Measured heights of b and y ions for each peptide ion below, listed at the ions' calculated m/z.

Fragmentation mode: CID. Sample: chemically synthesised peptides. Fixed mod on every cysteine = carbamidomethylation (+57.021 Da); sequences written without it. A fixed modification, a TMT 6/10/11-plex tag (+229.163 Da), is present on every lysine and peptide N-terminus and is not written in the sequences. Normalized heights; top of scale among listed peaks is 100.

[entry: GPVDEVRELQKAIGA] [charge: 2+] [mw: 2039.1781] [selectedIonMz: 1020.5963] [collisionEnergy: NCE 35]
465.303 (1) [y7²⁺] 483.313 (3) [b3] 491.780 (3) [b7²⁺] 529.824 (1) [y8²⁺] 556.301 (1) [b8²⁺] 598.340 (35) [b4]
607.875 (2) [y9²⁺] 612.843 (2) [b9²⁺] 657.409 (11) [y10²⁺] 676.872 (2) [b10²⁺] 688.456 (7) [y5] 721.930 (23) [y11²⁺]
727.382 (7) [b5] 779.444 (4) [y12²⁺] 816.514 (4) [y6] 826.451 (7) [b6] 828.978 (2) [y13²⁺] 855.501 (51) [b11²⁺]
877.504 (2) [y14²⁺] 891.020 (100) [b12²⁺] 929.598 (11) [y7] 947.562 (91) [b13²⁺] 976.073 (37) [b14²⁺] 982.552 (6) [b7]
1058.641 (3) [y8] 1111.594 (5) [b8] 1214.742 (4) [y9] 1224.679 (2) [b9] 1313.810 (7) [y10] 1352.737 (8) [b10]
1442.853 (19) [y11] 1557.880 (1) [y12] 1709.995 (1) [b11]

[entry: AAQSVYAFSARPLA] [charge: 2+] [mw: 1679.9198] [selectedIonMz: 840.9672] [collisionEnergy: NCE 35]
300.192 (7) [y3] 301.207 (20) [b1] 372.244 (17) [b2] 456.293 (3) [y4] 498.269 (1) [y9²⁺] 500.303 (21) [b3]
527.330 (6) [y5] 587.335 (29) [b4] 614.362 (18) [y6] 686.403 (40) [b5] 690.867 (2) [y13²⁺] 691.375 (100) [b11²⁺]
739.901 (30) [b12²⁺] 761.430 (23) [y7] 796.443 (55) [b13²⁺] 849.467 (28) [b6] 920.504 (35) [b7] 995.531 (46) [y9]
1067.572 (27) [b8] 1094.599 (23) [y10] 1154.604 (11) [b9] 1181.631 (37) [y11] 1225.641 (5) [b10] 1309.690 (23) [y12]
1380.727 (31) [y13] 1381.743 (17) [b11]

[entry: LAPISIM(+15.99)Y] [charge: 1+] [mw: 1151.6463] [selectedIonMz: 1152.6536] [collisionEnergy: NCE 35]
343.254 (3) [b1] 414.291 (10) [b2] 511.344 (1) [b3] 529.233 (1) [y4] 624.428 (11) [b4] 711.460 (12) [b5]
739.370 (12) [y6] 810.407 (6) [y7] 824.544 (21) [b6] 971.580 (100) [b7]

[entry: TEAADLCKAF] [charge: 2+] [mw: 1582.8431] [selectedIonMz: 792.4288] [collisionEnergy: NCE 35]
331.218 (8) [b1] 460.260 (24) [b2] 531.298 (16) [b3] 594.381 (11) [y3] 602.335 (14) [b4] 627.323 (6) [y9²⁺]
674.371 (51) [b8²⁺] 709.889 (72) [b9²⁺] 717.362 (100) [b5] 754.412 (21) [y4] 830.446 (11) [b6] 867.496 (86) [y5]
982.523 (18) [y6] 990.476 (8) [b7] 1053.560 (19) [y7] 1124.597 (27) [y8] 1253.640 (14) [y9]

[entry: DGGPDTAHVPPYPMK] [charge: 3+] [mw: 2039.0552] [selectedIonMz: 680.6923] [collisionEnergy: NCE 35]
302.688 (3) [y3²⁺] 376.276 (5) [y1] 384.220 (2) [y4²⁺] 432.746 (3) [y5²⁺] 481.273 (100) [y6²⁺] 490.735 (51) [b8²⁺]
507.316 (1) [y2] 530.807 (2) [y7²⁺] 540.270 (54) [b9²⁺] 588.796 (3) [b10²⁺] 604.369 (15) [y3] 634.855 (2) [y9²⁺]
637.322 (2) [b11²⁺] 671.320 (10) [b5] 718.854 (4) [b12²⁺] 767.432 (4) [y4] 772.367 (2) [b6] 843.405 (14) [b7]
848.440 (2) [y14²⁺] 864.485 (6) [y5] 961.538 (51) [y6] 980.464 (7) [b8] 1060.606 (1) [y7] 1079.532 (40) [b9]

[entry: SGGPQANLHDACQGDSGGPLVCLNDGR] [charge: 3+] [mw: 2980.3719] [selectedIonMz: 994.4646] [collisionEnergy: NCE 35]
317.202 (6) [b1] 374.224 (3) [b2] 417.200 (6) [y7²⁺] 431.245 (6) [b3] 461.210 (6) [y4] 473.742 (25) [y8²⁺]
528.298 (3) [b4] 546.293 (16) [b9²⁺] 550.779 (6) [y10²⁺] 574.294 (12) [y5] 603.807 (38) [b10²⁺] 622.806 (3) [y12²⁺]
639.325 (28) [b11²⁺] 656.357 (12) [b5] 708.830 (3) [y14²⁺] 719.341 (22) [b12²⁺] 727.394 (16) [b6] 734.325 (75) [y6]
772.860 (6) [y15²⁺] 783.370 (34) [b13²⁺] 811.881 (12) [b14²⁺] 833.393 (28) [y7] 841.437 (34) [b7] 852.875 (9) [y16²⁺]
869.394 (100) [b15²⁺] 888.394 (6) [y17²⁺] 912.910 (16) [b16²⁺] 941.421 (28) [b17²⁺] 945.907 (12) [y18²⁺] 946.477 (9) [y8]
954.521 (50) [b8] 969.932 (22) [b18²⁺] 1014.437 (19) [y19²⁺] 1018.458 (9) [b19²⁺] 1043.530 (34) [y9] 1070.979 (6) [y20²⁺]
1075.000 (31) [b20²⁺] 1091.579 (19) [b9] 1100.552 (28) [y10] 1124.534 (84) [b21²⁺] 1128.000 (3) [y21²⁺] 1157.573 (28) [y11]
1163.519 (6) [y22²⁺] 1204.550 (22) [b22²⁺] 1206.606 (16) [b10] 1227.548 (9) [y23²⁺] 1244.605 (62) [y12] 1261.092 (9) [b23²⁺]
1276.074 (3) [y24²⁺] 1277.644 (9) [b11] 1304.585 (6) [y25²⁺] 1318.113 (9) [b24²⁺] 1333.096 (9) [y26²⁺] 1359.632 (9) [y13]
1375.627 (69) [b25²⁺] 1404.137 (16) [b26²⁺] 1416.654 (31) [y14] 1437.674 (3) [b12] 1544.712 (9) [y15] 1565.733 (3) [b13]
1704.743 (12) [y16] 1737.781 (3) [b15] 1775.780 (12) [y17] 1890.807 (9) [y18]

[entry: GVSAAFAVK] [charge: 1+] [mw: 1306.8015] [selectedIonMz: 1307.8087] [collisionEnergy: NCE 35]
376.276 (7) [y1] 386.260 (4) [b2] 473.292 (9) [b3] 475.344 (12) [y2] 544.329 (20) [b4] 546.381 (15) [y3]
615.366 (41) [b5] 693.450 (21) [y4] 762.435 (67) [b6] 764.487 (15) [y5] 833.472 (100) [b7] 835.524 (11) [y6]
922.556 (21) [y7] 932.540 (90) [b8] 1021.624 (8) [y8]

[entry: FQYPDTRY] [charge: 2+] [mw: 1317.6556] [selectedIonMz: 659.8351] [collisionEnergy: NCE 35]
277.632 (2) [y4²⁺] 377.239 (3) [b1] 439.230 (93) [y3] 505.297 (6) [b2] 569.298 (6) [b7²⁺] 668.361 (7) [b3]
814.373 (1) [y6] 880.440 (100) [b5] 942.432 (2) [y7] 981.488 (1) [b6]

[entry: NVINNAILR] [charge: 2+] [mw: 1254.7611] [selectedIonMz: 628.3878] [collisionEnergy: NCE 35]
288.203 (7) [y2] 344.213 (71) [b1] 401.287 (6) [y3] 443.282 (69) [b2] 472.324 (11) [y4] 556.366 (50) [b3]
586.367 (13) [y5] 670.409 (30) [b4] 700.410 (41) [y6] 784.451 (33) [b5] 813.494 (90) [y7] 855.489 (100) [b6]
912.562 (62) [y8] 968.573 (92) [b7] 1081.657 (57) [b8]

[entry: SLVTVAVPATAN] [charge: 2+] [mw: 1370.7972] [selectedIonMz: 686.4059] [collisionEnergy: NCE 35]
473.235 (77) [y5] 529.355 (2) [b3] 572.304 (7) [y6] 630.402 (2) [b4] 643.341 (8) [y7] 729.471 (6) [b5]
800.508 (8) [b6] 843.457 (2) [y9] 899.576 (100) [b7] 942.525 (1) [y10] 1067.666 (2) [b9]

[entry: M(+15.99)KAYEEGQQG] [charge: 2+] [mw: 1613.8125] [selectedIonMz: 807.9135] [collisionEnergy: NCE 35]
549.307 (14) [b5²⁺] 613.828 (57) [b6²⁺] 706.368 (86) [b8²⁺] 734.464 (14) [b2] 770.398 (100) [b9²⁺] 1097.607 (14) [b5]

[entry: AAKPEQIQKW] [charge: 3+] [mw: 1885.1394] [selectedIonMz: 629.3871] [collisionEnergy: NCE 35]
205.097 (6) [y1] 301.207 (19) [b1] 345.710 (6) [y3²⁺] 365.255 (43) [b3²⁺] 372.244 (10) [b2] 413.781 (6) [b4²⁺]
466.282 (1) [y5²⁺] 478.302 (100) [b5²⁺] 530.803 (10) [y6²⁺] 542.332 (96) [b6²⁺] 562.355 (38) [y2] 579.329 (29) [y7²⁺]
598.874 (49) [b7²⁺] 662.903 (49) [b8²⁺] 690.414 (39) [y3] 729.502 (17) [b3] 757.958 (17) [y8²⁺] 793.477 (43) [y9²⁺]
803.498 (25) [y4] 826.555 (4) [b4] 841.532 (4) [b9²⁺] 931.556 (30) [y5] 955.598 (6) [b5] 1060.599 (4) [y6]
1083.656 (10) [b6] 1157.652 (36) [y7] 1196.740 (4) [b7] 1324.799 (3) [b8]

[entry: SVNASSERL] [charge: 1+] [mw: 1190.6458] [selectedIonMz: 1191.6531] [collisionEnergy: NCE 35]
416.271 (7) [b2] 417.246 (4) [y3] 504.278 (1) [y4] 530.314 (25) [b3] 591.310 (5) [y5] 601.351 (23) [b4]
662.347 (9) [y6] 688.383 (30) [b5] 775.415 (14) [b6] 776.390 (11) [y7] 875.458 (9) [y8] 904.457 (90) [b7]
1060.558 (100) [b8]